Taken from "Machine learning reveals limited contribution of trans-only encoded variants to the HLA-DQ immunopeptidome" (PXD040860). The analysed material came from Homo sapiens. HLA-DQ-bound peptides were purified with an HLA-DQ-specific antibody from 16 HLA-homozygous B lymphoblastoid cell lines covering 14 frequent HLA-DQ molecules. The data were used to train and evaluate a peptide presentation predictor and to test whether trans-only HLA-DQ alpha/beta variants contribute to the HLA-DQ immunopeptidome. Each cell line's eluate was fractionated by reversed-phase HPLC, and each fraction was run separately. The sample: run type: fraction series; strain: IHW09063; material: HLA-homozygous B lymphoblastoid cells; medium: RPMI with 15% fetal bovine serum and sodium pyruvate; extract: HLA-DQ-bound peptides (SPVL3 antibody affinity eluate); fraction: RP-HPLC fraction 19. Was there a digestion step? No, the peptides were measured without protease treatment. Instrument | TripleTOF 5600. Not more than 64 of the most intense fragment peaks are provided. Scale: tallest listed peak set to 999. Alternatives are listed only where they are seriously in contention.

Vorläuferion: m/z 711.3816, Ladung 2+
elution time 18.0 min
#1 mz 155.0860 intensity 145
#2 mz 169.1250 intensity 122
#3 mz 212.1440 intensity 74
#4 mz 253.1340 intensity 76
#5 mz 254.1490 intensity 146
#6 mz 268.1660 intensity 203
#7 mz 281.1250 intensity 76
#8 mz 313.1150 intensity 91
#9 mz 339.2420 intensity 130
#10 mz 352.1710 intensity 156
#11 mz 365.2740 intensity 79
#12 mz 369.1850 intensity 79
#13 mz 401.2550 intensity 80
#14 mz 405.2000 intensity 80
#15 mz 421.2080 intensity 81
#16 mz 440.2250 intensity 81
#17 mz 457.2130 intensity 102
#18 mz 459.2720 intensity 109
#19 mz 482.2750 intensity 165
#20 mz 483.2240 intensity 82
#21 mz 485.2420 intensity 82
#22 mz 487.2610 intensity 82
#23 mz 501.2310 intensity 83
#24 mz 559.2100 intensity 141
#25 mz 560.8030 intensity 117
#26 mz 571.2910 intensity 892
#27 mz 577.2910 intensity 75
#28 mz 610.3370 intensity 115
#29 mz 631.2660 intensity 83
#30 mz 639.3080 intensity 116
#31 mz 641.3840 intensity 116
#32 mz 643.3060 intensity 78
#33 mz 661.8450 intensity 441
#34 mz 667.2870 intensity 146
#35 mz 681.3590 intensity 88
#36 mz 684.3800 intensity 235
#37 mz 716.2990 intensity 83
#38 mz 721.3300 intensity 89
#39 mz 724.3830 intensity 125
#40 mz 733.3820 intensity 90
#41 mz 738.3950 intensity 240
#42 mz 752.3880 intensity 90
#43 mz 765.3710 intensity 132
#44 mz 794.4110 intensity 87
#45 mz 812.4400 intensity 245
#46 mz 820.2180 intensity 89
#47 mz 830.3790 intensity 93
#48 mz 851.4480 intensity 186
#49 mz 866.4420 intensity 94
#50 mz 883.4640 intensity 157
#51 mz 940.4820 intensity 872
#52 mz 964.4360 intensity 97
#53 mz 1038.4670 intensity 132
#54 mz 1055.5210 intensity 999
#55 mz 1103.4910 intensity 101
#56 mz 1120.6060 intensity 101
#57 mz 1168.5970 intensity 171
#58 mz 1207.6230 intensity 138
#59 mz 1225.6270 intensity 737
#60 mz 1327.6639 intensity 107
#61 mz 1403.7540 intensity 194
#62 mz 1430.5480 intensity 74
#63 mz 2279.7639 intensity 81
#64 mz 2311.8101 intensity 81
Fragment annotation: [(571.2910, "y5"), (684.3800, "y6 +I"), (812.4400, "y7 +Q"), (883.4640, "y8 +A"), (940.4820, "y9 +G"), (1055.5210, "y10 +D"), (1168.5970, "y11 +L"), (1225.6270, "y12 +G"), (661.8450, "y13++ +P"), (254.1490, "b3 +VPG"), (482.2750, "b5 +LD"), (610.3370, "b7 +GA"), (738.3950, "b8 +Q"), (851.4480, "b9 +I"), (457.2130, "y4-NH3"), (794.4110, "y7-H2O"), (866.4420, "y8-NH3"), (1038.4670, "y10-NH3"), (1207.6230, "y12-H2O"), (721.3300, "b8-NH3"), (155.0860, "internal-PG"), (268.1660, "internal-PGL"), (440.2250, "internal-PGLDG")]
Best hit: VPGLDGAQIPRDPS
Assignment confidence: 99%
PTMs: none | Chemical formula: C61H100N18O21 | Monoisotopic mass: 1420.7310 Da | Share of listed intensity explained: 62% | Backbone bonds with an ion: 9 of 13 | Organism: Homo sapiens | Neutral mass: 1420.749 Da | Residues the ladder does not order: P10-S14